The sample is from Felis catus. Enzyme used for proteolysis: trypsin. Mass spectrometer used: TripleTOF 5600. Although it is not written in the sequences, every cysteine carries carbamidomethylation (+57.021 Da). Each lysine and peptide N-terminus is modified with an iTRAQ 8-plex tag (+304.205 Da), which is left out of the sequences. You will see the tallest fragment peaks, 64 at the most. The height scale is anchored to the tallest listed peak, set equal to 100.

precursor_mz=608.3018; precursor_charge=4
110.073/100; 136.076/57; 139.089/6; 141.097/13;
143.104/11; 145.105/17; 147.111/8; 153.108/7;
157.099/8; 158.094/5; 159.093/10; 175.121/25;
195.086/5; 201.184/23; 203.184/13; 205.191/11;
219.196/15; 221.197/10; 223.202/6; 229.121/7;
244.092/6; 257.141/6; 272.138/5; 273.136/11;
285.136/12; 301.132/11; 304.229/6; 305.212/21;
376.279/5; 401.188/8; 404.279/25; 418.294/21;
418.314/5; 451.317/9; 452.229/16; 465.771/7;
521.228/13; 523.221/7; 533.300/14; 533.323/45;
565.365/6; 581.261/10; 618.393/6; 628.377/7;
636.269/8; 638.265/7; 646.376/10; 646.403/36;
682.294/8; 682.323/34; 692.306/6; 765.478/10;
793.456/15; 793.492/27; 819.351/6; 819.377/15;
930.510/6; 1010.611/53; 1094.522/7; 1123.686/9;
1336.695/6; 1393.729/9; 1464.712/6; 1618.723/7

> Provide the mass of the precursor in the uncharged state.
Result 2429.178 Da; calc: (m/z − 1.00728) × 4.

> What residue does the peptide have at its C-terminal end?
That is arginine (R).

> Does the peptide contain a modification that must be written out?
Nope.

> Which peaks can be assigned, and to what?
ion	m/z
H immonium	110.073
Y immonium	136.076
y1-NH3	158.094
y1	175.121
internal-QD	244.092
internal-FH-CO	257.141
y2-NH3	272.138
internal-HY-CO	273.136
internal-FH	285.136
internal-HY	301.132
intact tag	305.212
a1	376.279
y6-H2O++	401.188
b1	404.279
y3	452.229
b5++	465.771
b2	533.323
y4	581.261
b3	646.403
y5	682.323
y13++	819.351
y6	819.377
y9	1094.522
b8	1336.695
b9	1393.729

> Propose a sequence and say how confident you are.
* VELFHYQDGAFHTEYNR (0.90)

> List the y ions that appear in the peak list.
y1, y3, y4, y5, y6, y9 and y13.

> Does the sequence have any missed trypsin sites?
It has none.